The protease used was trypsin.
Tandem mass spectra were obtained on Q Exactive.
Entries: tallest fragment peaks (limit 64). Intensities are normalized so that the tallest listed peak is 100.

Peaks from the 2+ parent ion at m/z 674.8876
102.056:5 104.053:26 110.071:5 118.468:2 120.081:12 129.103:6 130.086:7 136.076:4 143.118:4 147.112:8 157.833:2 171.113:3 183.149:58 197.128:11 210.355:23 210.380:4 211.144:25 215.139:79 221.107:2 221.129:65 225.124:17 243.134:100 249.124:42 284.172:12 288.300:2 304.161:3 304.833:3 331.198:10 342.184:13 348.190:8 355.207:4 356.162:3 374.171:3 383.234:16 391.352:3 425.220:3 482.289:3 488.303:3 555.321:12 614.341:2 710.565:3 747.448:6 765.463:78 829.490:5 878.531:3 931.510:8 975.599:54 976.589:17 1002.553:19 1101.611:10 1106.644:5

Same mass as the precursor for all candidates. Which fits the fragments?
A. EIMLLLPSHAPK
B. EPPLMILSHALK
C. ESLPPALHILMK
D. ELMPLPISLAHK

D

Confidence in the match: 99%
Ion assignments: 102.056 a1, 104.053 Imm-M, 110.071 Imm-H, 129.103 y1-H2O, 130.086 y1-NH3, 147.112 y1, 183.149 internal PL-CO, 211.144 internal PL, 215.139 a2, 225.124 b2-H2O, 243.134 b2, 284.172 y2, 342.184 internal LMP, 355.207 y3, 356.162 b3-H2O, 374.171 b3, 383.234 y7^2, 488.303 y9^2, 555.321 y5, 747.448 y7-H2O, 765.463 y7, 975.599 y9, 1106.644 y10